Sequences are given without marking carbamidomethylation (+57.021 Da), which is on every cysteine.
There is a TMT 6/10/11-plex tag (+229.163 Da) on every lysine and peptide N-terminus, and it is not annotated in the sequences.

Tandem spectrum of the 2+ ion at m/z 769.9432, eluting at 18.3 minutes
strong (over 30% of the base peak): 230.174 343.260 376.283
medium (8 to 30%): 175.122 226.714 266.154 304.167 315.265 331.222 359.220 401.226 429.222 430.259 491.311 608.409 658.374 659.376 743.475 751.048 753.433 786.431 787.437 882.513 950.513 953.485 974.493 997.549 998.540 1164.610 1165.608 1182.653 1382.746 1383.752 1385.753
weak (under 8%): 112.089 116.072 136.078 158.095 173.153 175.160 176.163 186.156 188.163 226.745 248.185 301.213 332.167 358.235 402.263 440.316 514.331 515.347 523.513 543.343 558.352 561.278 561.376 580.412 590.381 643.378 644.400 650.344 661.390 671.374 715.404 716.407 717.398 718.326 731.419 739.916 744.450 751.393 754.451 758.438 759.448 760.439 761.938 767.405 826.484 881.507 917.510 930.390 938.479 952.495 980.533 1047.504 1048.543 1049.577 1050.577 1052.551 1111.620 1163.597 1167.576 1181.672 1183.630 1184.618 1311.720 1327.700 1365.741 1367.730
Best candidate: EAIDGAYVDK (firm)
Modified residues: only the fixed ones; Formula: C63[13C]8H113N13[15N]2O22; Calculated monoisotopic mass: 1537.8394 Da; Intensity explained: 32%; Backbone bonds with an ion: 8 of 9; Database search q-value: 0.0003; Species: Arabidopsis thaliana
Peaks accounted for:
* 376.283 = y1+ +K
* 491.311 = y2+ +D
* 590.381 = y3+ +V
* 881.507 = y6+ +GAY
* 359.220 = b1+ +E
* 430.259 = b2+ +A
* 543.343 = b3+ +I
* 658.374 = b4+ +D
* 786.431 = b6+ +GA
* 1163.597 = b9+ +YVD
* 331.222 = a1+
* 402.263 = a2+
* 515.347 = a3+
* 758.438 = a6+
* 136.078 = Imm-Y
* 230.174 = tag ion

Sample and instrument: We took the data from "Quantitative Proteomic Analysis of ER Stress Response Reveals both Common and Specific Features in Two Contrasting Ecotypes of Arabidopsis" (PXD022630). Species sampled: Arabidopsis thaliana. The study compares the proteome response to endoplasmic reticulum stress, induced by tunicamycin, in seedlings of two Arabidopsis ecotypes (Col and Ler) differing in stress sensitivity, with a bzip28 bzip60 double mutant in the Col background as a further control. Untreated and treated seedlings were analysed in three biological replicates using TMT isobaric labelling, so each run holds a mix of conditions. Sample conditions: material: whole seedlings. The digestion used trypsin. Instrument: Q Exactive (fragmentation by HCD).